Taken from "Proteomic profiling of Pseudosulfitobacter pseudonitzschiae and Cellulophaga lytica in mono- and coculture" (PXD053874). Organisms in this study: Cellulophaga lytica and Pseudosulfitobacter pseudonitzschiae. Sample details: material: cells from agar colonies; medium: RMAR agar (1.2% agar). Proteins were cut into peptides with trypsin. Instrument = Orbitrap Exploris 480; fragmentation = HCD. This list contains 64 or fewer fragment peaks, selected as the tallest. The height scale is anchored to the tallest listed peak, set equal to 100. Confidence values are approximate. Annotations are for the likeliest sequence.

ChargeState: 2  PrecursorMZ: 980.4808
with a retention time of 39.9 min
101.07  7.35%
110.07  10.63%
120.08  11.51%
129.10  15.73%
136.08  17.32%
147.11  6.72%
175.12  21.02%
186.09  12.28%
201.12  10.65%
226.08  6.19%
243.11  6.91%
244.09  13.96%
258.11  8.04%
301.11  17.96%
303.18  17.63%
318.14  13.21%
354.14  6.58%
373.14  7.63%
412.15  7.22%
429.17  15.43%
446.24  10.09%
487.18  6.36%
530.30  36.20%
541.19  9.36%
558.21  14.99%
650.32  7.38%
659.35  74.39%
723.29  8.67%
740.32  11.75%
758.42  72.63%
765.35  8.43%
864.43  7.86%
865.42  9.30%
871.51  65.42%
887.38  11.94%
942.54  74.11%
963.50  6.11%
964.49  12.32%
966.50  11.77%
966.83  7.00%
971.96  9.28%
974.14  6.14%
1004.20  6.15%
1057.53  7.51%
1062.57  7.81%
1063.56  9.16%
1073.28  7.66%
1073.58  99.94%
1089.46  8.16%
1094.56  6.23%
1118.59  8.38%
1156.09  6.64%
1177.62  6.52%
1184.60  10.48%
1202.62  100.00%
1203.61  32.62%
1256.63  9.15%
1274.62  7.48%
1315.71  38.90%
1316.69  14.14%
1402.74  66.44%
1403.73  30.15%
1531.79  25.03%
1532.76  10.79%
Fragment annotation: imm. Q 101.07 | y1+ 175.12 | b2+ 186.09 | int(SL) 201.12 | int(DQ) 244.09 | int(QE) 258.11 | b3+ 301.11 | y2+ 303.18 | int(DQE) 373.14 | b4-NH3+ 412.15 | b4+ 429.17 | int(NDQE) 487.18 | y4+ 530.30 | b5-NH3+ 541.19 | b5+ 558.21 | y5+ 659.35 | b7-H2O+ 740.32 | y6+ 758.42 | y7+ 871.51 | b8+ 887.38 | y8+ 942.54 | parent-NH3++ 971.96 | y9+ 1073.58 | b10+ 1089.46 | y10-H2O+ 1184.60 | y10+ 1202.62 | y11+ 1315.71 | y12+ 1402.74 | y13+ 1531.79
Top hit: ANDQESLEMALVENIQR, high
Monoisotopic mass: 1958.9368 Da; Mass error: +5.2 ppm; Source protein: ParB-like partition protein (Celly_0248, F0RH45); Residues: 117-133; Organism: Cellulophaga lytica; Neutral mass: 1958.947 Da; Peptide ends: one end was not made by the enzyme; Order not fixed by the main ion series: A1-N2, N14-I15